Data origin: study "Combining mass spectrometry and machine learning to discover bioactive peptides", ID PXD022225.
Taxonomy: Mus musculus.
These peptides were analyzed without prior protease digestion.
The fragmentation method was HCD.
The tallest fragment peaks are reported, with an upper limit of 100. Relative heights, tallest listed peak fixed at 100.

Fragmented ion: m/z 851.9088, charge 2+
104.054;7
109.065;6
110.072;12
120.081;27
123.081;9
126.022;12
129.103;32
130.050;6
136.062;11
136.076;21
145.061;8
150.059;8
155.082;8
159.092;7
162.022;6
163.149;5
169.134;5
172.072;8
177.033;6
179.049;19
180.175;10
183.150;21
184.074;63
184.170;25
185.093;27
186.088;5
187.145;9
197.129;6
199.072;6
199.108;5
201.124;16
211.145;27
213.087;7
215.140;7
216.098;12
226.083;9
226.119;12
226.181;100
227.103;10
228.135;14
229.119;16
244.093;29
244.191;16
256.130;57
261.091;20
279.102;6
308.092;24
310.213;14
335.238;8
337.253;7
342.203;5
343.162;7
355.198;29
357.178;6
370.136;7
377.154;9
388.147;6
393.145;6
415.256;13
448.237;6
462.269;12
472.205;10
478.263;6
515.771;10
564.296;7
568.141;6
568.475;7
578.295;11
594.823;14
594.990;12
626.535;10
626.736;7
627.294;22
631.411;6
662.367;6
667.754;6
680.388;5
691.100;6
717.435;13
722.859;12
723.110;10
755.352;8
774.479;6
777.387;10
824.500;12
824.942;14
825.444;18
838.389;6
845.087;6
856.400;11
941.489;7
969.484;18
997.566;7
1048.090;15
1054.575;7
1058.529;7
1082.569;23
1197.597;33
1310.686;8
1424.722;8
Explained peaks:
150.059,y1 +M
279.102,y2 +E
393.145,y3 +N
627.294,b5
755.352,b6 +Q
856.400,b7 +T
969.484,b8 +L
1082.569,b9 +L
1197.597,b10 +D
1310.686,b11 +L
1424.722,b12 +N
777.387,b13++ +E
261.091,y2-H2O
1058.529,y9-H2O
838.389,b7-H2O
941.489,a8
1054.575,a9
104.054,M immonium
Peptide call: [-17.0265]-QRMLDQTLLDLNEM, probability 99%
Modified residues: cyclisation to pyroglutamate on the N-terminus
Chemical formula: C71H119N19O25S2
Calculated mass: 1701.8066 Da
Share of listed intensity explained: 16%
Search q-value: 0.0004
Residues the ladder does not order: Q1-D5